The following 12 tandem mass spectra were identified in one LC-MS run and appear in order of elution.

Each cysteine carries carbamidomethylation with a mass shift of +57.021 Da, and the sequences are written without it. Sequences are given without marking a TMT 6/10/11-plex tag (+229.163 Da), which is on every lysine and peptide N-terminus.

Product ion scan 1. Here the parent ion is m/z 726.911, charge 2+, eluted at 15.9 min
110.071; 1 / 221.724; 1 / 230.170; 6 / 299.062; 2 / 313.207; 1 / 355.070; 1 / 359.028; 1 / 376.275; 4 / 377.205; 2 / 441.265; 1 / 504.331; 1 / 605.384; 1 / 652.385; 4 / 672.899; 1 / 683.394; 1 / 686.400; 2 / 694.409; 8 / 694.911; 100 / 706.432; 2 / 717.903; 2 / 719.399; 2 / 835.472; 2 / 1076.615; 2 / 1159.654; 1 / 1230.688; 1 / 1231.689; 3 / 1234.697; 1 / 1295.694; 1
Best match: M(ox)QIETTQK 0.90
Explained intensity: 79%; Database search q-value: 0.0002; Measured neutral mass: 1451.807 Da
Matched peaks: 376.275 y1; 504.331 y2; 605.384 y3; 706.432 y4; 835.472 y5; 1076.615 y7; 377.205 b1; 441.265 b2-CH4SO; 683.394 b4-CH4SO; 694.911 precursor-CH4SO++; 717.903 precursor-H2O++; 230.170 intact tag

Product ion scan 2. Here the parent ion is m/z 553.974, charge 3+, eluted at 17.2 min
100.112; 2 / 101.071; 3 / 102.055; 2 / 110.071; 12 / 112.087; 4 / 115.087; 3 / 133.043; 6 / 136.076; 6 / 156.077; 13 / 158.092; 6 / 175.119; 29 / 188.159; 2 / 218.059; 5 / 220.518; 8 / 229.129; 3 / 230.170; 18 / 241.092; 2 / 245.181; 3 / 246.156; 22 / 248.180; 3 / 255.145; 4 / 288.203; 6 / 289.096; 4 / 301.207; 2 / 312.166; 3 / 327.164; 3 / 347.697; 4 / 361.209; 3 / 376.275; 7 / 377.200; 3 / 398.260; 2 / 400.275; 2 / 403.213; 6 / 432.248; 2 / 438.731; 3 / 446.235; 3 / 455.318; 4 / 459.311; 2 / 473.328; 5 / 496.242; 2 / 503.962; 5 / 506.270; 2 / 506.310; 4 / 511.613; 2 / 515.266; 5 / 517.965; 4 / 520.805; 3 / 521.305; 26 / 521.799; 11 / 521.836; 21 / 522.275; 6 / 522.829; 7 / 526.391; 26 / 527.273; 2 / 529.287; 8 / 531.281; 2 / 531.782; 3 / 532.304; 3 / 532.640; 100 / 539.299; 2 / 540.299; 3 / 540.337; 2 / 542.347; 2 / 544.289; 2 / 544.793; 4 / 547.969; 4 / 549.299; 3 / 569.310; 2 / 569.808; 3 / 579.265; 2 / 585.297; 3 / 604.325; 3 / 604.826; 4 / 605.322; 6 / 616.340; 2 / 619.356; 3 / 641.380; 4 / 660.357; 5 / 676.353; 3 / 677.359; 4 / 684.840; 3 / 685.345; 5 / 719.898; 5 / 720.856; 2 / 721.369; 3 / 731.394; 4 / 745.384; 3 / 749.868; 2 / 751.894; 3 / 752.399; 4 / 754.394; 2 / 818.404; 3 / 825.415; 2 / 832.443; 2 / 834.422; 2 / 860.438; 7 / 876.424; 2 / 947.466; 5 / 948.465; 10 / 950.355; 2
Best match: GGPVTITRPEM(ox)TR 0.90
Explained intensity: 30%; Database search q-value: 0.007; Measured neutral mass: 1658.900 Da
Matched peaks: 175.119 y1; 540.337 b4; 641.380 b5; 506.310 b8++; 619.356 b10++; 158.092 y1-NH3; 585.297 y5-CH4SO; 532.640 precursor-CH4SO+++; 547.969 precursor-H2O+++; 102.055 imm. E; 112.087 imm. R-NH3; 230.170 intact tag
Further peaks fit a co-eluting peptide: MAVEAEAR/2 at m/z 553.30, with 246.156 y2; 432.248 b2; 446.235 y4; 660.357 b4; 731.394 b5; 745.384 y7; 860.438 b6

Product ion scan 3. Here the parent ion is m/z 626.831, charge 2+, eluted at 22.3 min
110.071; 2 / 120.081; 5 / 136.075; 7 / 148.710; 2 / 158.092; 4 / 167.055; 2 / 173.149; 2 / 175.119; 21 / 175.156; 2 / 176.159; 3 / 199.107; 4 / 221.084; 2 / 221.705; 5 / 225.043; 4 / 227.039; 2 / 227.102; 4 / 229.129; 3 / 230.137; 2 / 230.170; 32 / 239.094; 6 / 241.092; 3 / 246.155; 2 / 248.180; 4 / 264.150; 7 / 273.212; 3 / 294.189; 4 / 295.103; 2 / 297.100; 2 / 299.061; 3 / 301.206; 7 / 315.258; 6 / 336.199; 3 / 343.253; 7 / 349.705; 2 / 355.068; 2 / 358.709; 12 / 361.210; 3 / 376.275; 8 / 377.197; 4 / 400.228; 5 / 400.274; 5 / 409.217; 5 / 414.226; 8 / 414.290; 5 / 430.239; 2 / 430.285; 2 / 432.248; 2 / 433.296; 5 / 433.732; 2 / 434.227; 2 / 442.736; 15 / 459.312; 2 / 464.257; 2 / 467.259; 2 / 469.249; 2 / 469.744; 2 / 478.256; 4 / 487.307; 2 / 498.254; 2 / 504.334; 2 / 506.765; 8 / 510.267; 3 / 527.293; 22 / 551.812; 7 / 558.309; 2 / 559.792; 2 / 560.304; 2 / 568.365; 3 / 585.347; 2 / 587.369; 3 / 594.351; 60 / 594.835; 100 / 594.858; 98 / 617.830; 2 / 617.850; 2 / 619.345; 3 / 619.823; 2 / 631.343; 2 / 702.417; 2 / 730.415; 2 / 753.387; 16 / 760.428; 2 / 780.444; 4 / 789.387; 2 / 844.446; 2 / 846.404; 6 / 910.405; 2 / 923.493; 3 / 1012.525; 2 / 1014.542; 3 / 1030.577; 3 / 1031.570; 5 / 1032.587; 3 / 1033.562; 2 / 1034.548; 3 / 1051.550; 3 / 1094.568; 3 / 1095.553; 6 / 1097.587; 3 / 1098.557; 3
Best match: LGPAM(ox)EYAR 0.90
Explained intensity: 32%; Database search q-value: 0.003; Source protein: Beta-phosphoglucomutase (DQK91_13155, A0A6P1ZF19); Measured neutral mass: 1251.647 Da
Matched peaks: 175.119 y1; 246.155 y2; 409.217 y3; 910.405 y8; 343.253 b1; 400.274 b2; 568.365 b4; 844.446 b6; 158.092 y1-NH3; 229.129 y2-NH3; 789.387 y7-CH4SO; 846.404 y8-CH4SO; 780.444 b6-CH4SO; 1014.542 b8-CH4SO; 315.258 a1; 594.835 precursor-CH4SO++; 617.830 precursor-H2O++; 136.075 imm. Y; 230.170 intact tag

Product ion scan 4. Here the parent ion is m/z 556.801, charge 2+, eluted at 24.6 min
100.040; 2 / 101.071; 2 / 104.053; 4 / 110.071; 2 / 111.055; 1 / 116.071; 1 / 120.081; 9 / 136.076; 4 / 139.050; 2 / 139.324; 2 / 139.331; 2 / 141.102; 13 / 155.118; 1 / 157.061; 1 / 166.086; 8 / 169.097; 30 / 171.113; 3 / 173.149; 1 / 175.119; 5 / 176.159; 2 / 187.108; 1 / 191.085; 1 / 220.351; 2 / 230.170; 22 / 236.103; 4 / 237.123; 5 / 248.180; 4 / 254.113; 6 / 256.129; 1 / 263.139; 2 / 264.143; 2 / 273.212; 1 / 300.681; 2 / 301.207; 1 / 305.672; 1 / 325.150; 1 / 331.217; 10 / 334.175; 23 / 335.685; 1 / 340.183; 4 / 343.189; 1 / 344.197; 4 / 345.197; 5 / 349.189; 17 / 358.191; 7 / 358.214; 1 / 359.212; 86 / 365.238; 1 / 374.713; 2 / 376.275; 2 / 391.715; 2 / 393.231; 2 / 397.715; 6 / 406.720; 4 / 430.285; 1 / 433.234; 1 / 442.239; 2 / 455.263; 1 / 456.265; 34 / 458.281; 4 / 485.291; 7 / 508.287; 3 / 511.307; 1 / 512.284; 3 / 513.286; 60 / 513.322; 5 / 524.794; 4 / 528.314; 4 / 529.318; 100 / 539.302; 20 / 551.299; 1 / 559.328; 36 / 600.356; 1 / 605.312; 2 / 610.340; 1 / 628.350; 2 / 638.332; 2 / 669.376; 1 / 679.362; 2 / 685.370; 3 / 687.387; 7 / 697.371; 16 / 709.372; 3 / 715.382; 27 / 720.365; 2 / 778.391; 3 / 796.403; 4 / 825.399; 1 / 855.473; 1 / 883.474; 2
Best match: YPDGYLR 0.90
Explained intensity: 6%; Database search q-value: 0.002; Measured neutral mass: 1111.587 Da
Matched peaks: 175.119 y1; 508.287 y4; 720.365 y6; 393.231 b1; 605.312 b3; 825.399 b5; 365.238 a1; 136.076 imm. Y; 230.170 intact tag

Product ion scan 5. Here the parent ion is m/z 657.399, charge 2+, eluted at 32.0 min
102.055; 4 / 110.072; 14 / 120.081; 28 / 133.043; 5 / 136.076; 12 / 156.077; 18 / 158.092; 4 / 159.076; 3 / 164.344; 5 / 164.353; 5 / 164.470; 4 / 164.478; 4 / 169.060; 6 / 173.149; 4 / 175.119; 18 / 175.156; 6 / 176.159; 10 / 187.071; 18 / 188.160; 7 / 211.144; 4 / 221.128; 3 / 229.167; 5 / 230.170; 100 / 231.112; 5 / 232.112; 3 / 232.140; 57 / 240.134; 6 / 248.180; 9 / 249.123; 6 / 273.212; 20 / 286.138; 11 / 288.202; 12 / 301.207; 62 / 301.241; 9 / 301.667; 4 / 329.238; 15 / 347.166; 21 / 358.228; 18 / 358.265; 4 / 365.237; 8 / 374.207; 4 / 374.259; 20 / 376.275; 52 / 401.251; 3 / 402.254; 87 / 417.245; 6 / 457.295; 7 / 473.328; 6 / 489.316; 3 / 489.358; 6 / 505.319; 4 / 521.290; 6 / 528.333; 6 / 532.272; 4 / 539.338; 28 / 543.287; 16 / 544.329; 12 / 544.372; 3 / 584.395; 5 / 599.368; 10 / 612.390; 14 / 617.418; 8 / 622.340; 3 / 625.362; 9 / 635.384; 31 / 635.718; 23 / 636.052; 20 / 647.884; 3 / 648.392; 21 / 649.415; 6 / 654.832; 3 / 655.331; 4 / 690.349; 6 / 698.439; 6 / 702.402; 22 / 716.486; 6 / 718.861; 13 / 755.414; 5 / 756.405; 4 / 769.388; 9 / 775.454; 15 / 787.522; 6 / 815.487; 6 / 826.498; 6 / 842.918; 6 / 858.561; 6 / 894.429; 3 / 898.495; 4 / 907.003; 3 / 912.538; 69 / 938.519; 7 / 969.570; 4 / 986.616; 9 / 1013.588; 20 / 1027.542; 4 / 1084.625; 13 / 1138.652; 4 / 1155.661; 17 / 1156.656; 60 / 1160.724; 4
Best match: ATPLYYK 0.99
Explained intensity: 43%; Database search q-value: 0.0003; Measured neutral mass: 1312.783 Da
Matched peaks: 376.275 y1; 539.338 y2; 702.402 y3; 815.487 y4; 912.538 y5; 1013.588 y6; 301.207 b1; 402.254 b2; 612.390 b4; 775.454 b5; 938.519 b6; 358.265 y1-H2O; 273.212 a1; 374.259 a2; 584.395 a4; 648.392 precursor-H2O++; 374.207 internal-PLY; 136.076 imm. Y; 230.170 intact tag
Further peaks fit a co-eluting peptide: VQAAVQLK/2 at m/z 657.93, with 457.295 b2; 489.358 y2; 528.333 b3; 599.368 b4; 617.418 y3; 698.439 b5; 716.486 y4; 787.522 y5; 826.498 b6; 858.561 y6; 986.616 y7

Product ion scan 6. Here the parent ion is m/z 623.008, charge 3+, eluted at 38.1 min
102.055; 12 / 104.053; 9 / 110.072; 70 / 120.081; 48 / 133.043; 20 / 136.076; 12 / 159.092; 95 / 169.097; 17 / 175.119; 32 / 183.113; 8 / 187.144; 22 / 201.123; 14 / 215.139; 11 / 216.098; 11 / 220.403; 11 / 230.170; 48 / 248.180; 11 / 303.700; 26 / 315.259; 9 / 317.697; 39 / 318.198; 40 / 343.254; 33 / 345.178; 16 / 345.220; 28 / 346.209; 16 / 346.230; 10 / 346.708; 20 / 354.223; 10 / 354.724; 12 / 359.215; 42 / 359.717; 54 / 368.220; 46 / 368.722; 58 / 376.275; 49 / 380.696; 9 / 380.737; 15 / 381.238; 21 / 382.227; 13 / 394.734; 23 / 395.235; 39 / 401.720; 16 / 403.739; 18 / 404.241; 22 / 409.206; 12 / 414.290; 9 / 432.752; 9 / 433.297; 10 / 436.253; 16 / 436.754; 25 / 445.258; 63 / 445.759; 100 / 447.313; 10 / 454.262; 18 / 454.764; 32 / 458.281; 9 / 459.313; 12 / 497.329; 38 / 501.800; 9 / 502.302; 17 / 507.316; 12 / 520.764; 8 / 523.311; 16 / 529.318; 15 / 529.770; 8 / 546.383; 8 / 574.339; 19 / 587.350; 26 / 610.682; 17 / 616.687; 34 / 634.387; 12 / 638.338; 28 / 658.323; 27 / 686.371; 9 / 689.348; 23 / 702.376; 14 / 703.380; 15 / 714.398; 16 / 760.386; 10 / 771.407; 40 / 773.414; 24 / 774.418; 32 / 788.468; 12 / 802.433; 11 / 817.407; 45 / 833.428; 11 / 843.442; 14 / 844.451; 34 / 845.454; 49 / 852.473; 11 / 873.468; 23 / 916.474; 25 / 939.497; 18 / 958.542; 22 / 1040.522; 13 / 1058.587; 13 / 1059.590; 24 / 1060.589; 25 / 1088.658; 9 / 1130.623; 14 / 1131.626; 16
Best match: EQMAAGVVTLDM(ox)K 0.90
Explained intensity: 16%; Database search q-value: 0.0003; Source protein: Phosphoenolpyruvate synthase (DQK91_06945, A0A6P1ZK04); Measured neutral mass: 1866.002 Da
Matched peaks: 376.275 y1; 523.311 y2; 638.338 y3; 852.473 y5; 359.215 b1; 689.348 b4; 760.386 b5; 817.407 b6; 916.474 b7; 459.313 y2-CH4SO; 574.339 y3-CH4SO; 788.468 y5-CH4SO; 102.055 imm. E; 104.053 imm. M; 230.170 intact tag
Further peaks fit a co-eluting peptide: LPGHTATLAADLEAVR/3 at m/z 622.02, with 175.119 y1; 497.329 b3; 587.350 y5; 634.387 b4; 702.376 y6; 773.414 y7; 844.451 y8; 1058.587 y10

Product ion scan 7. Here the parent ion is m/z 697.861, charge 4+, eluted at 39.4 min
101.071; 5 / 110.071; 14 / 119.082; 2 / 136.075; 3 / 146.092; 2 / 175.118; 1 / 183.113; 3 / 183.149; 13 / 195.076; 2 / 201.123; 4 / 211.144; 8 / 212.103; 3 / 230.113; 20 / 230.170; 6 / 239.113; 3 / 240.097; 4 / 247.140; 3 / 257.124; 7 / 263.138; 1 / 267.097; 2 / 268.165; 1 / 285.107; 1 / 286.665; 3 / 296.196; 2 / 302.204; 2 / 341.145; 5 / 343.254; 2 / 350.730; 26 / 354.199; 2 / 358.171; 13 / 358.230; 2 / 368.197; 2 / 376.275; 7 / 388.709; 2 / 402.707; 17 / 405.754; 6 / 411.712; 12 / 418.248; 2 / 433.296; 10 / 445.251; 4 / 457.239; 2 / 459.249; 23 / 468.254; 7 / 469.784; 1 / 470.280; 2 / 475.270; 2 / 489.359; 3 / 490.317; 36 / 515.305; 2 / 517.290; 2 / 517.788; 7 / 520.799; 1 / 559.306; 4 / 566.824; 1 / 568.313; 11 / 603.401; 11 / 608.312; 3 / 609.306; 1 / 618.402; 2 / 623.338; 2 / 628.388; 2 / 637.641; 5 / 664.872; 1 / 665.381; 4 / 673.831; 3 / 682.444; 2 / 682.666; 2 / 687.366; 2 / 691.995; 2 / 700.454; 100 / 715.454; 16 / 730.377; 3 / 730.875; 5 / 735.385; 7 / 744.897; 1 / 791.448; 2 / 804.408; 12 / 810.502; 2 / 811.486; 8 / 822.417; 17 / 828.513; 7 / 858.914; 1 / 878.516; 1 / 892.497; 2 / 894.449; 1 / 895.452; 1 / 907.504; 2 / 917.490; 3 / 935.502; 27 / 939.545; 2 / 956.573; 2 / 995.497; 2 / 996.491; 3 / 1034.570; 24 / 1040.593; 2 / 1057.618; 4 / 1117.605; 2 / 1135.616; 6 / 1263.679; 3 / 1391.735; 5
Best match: GIDIYTHGEMIPCHGYPELK 0.90
Explained intensity: 13%; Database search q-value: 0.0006; Measured neutral mass: 2787.415 Da
Matched peaks: 376.275 y1; 489.359 y2; 618.402 y3; 715.454 y4; 358.230 y4++; 878.516 y5; 515.305 b3; 628.388 b4; 791.448 b5; 892.497 b6; 608.312 b9++; 673.831 b10++; 730.377 b11++; 858.914 b13++; 637.641 b15+++; 691.995 b16+++; 110.071 imm. H; 136.075 imm. Y; 230.170 intact tag; 730.875 b11++ isotope
Further peaks fit a co-eluting peptide: STGPYSLVTQQPLGGK/3 at m/z 697.73, with 418.248 b2; 433.296 y2; 475.270 b3; 490.317 y3; 603.401 y4; 700.454 y5; 735.385 b5; 822.417 b6; 828.513 y6; 935.502 b7; 956.573 y7; 1034.570 b8; 1057.618 y8; 1135.616 b9; 1263.679 b10; 1391.735 b11

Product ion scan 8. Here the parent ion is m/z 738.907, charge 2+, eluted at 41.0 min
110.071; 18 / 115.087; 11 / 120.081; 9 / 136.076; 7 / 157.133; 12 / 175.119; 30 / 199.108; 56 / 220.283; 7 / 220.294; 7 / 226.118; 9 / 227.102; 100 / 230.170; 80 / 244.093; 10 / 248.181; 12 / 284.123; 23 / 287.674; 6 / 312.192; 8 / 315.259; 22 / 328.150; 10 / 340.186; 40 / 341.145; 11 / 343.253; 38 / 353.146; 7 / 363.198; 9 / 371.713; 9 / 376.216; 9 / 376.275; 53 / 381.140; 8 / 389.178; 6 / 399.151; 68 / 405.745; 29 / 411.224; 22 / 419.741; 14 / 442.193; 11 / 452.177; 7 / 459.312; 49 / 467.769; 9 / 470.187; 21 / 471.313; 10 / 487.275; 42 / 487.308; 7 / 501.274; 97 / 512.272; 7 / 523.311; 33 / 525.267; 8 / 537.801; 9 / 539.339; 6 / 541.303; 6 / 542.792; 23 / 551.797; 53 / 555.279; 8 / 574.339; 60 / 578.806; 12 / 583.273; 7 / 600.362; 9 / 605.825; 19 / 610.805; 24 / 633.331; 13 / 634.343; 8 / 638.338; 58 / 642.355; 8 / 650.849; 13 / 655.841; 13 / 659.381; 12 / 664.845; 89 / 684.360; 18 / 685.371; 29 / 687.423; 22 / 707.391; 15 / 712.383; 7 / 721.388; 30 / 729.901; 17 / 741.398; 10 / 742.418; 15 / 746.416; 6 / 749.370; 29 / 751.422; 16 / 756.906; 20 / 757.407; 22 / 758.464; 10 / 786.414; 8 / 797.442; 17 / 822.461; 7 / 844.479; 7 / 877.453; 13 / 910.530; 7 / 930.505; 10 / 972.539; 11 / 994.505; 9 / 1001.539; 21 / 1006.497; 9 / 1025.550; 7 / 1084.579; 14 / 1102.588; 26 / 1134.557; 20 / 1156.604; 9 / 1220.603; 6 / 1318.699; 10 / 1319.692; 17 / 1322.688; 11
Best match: IQEMLGAVGSSR 0.90
Explained intensity: 14%; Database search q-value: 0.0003; Measured neutral mass: 1475.799 Da
Matched peaks: 175.119 y1; 633.331 y7; 746.416 y8; 877.453 y9; 1006.497 y10; 1134.557 y11; 343.253 b1; 471.313 b2; 844.479 b5; 972.539 b7; 389.178 y4-NH3; 315.259 a1; 729.901 precursor-H2O++; 230.170 intact tag

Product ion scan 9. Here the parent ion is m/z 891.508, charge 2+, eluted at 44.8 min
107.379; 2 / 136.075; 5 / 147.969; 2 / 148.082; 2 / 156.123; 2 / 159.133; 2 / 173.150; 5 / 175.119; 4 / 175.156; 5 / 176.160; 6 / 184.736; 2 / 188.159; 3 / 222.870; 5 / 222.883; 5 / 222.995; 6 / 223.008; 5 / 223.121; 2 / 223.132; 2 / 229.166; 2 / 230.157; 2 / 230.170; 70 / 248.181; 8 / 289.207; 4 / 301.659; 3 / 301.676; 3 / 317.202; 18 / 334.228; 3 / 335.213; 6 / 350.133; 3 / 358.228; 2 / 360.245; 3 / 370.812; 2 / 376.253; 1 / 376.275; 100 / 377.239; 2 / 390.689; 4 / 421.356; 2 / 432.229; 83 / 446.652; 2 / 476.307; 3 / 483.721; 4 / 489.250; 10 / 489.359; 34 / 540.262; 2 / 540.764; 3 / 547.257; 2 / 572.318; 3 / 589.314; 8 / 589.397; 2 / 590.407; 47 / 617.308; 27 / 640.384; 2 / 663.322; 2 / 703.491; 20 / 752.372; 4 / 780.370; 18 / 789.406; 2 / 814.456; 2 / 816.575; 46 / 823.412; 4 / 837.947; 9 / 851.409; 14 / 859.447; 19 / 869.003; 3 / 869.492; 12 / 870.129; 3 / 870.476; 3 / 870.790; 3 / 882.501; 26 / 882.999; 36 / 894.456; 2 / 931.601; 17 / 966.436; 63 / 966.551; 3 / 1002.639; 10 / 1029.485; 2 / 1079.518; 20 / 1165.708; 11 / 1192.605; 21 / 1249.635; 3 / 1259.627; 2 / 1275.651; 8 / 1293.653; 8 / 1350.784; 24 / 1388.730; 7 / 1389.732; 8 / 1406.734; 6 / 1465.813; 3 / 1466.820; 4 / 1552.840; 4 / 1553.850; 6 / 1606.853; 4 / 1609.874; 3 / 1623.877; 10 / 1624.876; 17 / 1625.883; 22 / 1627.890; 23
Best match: SDGQYADLLTIK 0.99
Explained intensity: 74%; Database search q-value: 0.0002; Source protein: Beta-ketoacyl-[acyl-carrier-protein] synthase III (fabH, A0ABX6NDF6); Measured neutral mass: 1781.001 Da
Matched peaks: 376.275 y1; 489.359 y2; 590.407 y3; 703.491 y4; 816.575 y5; 931.601 y6; 1002.639 y7; 1165.708 y8; 1350.784 y10; 1465.813 y11; 317.202 b1; 432.229 b2; 489.250 b3; 617.308 b4; 780.370 b5; 851.409 b6; 966.436 b7; 1079.518 b8; 1192.605 b9; 1293.653 b10; 1406.734 b11; 1275.651 b10-H2O; 1388.730 b11-H2O; 289.207 a1; 589.314 a4; 752.372 a5; 823.412 a6; 882.501 precursor-H2O++; 882.999 precursor-NH3++; 350.133 internal-YAD; 136.075 imm. Y; 230.170 intact tag; 1389.732 b11-H2O isotope; 1466.820 y11 isotope

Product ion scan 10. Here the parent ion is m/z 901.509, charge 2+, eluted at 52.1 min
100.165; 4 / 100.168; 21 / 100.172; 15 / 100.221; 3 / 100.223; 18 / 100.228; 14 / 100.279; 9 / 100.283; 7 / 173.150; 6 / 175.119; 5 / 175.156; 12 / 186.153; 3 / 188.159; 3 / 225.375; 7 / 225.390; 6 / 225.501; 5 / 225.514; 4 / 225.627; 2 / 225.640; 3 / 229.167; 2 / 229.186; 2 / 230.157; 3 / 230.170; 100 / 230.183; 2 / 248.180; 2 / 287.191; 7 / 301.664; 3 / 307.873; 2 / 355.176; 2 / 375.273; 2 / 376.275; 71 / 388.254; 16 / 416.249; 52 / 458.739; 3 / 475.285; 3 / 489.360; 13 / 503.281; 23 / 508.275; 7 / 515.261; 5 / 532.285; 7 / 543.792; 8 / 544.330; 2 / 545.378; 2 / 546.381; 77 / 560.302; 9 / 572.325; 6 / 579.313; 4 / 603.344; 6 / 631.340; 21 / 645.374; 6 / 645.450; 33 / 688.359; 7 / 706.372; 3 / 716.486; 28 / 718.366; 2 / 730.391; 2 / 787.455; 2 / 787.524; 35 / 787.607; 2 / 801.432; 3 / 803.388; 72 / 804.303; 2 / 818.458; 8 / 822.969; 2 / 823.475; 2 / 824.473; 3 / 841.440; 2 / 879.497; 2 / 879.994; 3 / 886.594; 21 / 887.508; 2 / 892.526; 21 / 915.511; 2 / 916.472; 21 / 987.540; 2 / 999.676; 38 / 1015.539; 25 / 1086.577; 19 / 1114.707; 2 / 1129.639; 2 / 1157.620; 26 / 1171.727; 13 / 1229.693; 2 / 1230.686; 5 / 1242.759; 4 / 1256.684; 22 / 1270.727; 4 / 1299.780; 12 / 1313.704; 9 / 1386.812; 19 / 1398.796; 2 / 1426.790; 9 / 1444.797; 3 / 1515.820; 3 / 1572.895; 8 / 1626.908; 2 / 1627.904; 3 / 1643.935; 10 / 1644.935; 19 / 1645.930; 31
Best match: GPSTPFVLELPPYR 0.90
Explained intensity: 16%; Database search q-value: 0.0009; Source protein: Ferrous iron transport protein B (feoB, A0ABX6NGD5); Measured neutral mass: 1801.003 Da
Matched peaks: 175.119 y1; 532.285 y4; 645.374 y5; 887.508 y7; 1230.686 y10; 1515.820 y13; 287.191 b1; 572.325 b4; 915.511 b7; 1157.620 b9; 1270.727 b10; 1627.904 b13; 515.261 y4-NH3; 1313.704 y11-H2O; 544.330 a4; 1129.639 a9; 230.170 intact tag
Further peaks fit a co-eluting peptide: WSGAGDIVAAVGLK/2 at m/z 901.54, with 376.275 y1; 489.360 y2; 503.281 b2; 546.381 y3; 560.302 b3; 631.340 b4; 645.450 y4; 688.359 b5; 716.486 y5; 787.524 y6; 803.388 b6; 886.594 y7; 916.472 b7; 999.676 y8; 1015.539 b8; 1086.577 b9; 1114.707 y9; 1171.727 y10; 1242.759 y11; 1256.684 b11; 1299.780 y12; 1386.812 y13; 1426.790 b13

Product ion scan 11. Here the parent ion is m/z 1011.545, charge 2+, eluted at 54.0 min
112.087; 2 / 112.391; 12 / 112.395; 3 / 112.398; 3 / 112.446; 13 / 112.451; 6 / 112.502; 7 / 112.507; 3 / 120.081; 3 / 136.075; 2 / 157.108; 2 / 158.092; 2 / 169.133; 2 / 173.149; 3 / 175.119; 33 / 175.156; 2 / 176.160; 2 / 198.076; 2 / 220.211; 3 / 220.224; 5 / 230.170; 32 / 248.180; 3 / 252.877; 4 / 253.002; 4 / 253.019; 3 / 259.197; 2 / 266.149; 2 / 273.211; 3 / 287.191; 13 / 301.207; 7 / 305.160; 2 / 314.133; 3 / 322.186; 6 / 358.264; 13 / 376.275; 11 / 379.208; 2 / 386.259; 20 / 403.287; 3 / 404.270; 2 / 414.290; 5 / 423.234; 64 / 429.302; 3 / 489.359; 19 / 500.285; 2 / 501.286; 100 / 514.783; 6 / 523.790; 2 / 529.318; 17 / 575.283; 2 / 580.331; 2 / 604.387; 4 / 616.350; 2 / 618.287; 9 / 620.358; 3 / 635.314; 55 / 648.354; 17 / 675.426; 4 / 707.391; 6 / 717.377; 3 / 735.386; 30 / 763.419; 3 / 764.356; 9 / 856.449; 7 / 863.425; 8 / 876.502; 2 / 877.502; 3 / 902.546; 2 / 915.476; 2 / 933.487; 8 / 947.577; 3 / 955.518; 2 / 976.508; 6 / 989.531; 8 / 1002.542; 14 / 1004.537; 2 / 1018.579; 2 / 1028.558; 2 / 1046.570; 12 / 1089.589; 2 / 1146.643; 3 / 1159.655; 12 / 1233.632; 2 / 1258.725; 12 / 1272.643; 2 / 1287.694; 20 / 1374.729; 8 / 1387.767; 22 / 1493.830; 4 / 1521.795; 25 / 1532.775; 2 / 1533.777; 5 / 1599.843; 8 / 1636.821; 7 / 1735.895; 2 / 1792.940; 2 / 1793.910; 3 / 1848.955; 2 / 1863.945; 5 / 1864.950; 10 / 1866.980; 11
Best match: GVDFSPTLLVEPDTFR 0.99
Explained intensity: 69%; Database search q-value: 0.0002; Measured neutral mass: 2021.075 Da
Matched peaks: 175.119 y1; 322.186 y2; 423.234 y3; 635.314 y5; 764.356 y6; 863.425 y7; 976.508 y8; 1089.589 y9; 1287.694 y11; 1374.729 y12; 1521.795 y13; 1636.821 y14; 1735.895 y15; 287.191 b1; 386.259 b2; 501.286 b3; 648.354 b4; 735.386 b5; 933.487 b7; 1046.570 b8; 1159.655 b9; 1258.725 b10; 1387.767 b11; 1599.843 b13; 157.108 y1-H2O; 158.092 y1-NH3; 305.160 y2-NH3; 618.287 y5-NH3; 717.377 b5-H2O; 915.476 b7-H2O; 1028.558 b8-H2O; 259.197 a1; 358.264 a2; 620.358 a4; 707.391 a5; 1018.579 a8; 1002.542 precursor-H2O++; 314.133 internal-PDT; 112.087 imm. R-NH3; 120.081 imm. F; 230.170 intact tag

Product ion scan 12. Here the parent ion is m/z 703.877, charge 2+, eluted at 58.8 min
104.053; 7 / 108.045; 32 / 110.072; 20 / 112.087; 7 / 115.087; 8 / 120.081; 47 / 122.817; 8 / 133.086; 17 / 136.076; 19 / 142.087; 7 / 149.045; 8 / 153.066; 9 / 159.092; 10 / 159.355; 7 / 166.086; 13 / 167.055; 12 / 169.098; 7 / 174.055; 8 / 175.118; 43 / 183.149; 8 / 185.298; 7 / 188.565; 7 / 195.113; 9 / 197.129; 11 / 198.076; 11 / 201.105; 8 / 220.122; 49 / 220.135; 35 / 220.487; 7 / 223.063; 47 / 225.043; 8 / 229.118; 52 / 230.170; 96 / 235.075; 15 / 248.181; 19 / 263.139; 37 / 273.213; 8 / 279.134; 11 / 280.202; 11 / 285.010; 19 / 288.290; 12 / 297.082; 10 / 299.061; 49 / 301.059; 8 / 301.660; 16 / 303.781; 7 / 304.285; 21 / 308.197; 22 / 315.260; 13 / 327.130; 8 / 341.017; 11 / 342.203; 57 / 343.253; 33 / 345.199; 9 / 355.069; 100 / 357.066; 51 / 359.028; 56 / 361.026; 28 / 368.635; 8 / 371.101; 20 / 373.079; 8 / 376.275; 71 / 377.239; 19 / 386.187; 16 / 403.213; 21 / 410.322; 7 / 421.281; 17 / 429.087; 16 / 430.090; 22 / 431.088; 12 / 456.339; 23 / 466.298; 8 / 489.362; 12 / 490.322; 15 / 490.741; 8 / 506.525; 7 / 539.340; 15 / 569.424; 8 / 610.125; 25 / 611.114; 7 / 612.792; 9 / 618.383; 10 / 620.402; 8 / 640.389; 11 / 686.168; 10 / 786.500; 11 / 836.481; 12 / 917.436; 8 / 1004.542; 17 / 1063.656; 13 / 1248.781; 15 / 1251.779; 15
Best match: FIGAWAEPMR 0.90
Explained intensity: 18%; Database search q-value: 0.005; Measured neutral mass: 1405.739 Da
Matched peaks: 175.118 y1; 403.213 y3; 917.436 y8; 377.239 b1; 490.322 b2; 618.383 b4; 1004.542 b7; 386.187 y3-NH3; 104.053 imm. M; 112.087 imm. R-NH3; 120.081 imm. F; 159.092 imm. W; 230.170 intact tag

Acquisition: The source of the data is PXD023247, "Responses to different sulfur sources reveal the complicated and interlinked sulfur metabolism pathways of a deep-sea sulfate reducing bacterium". The biological material was derived from Oceanidesulfovibrio marinus. Conditions of this sample: run type: fraction series; strain: CS1; material: cells. The proteins had been digested by trypsin. Instrument = Q Exactive Plus; fragmentation = HCD.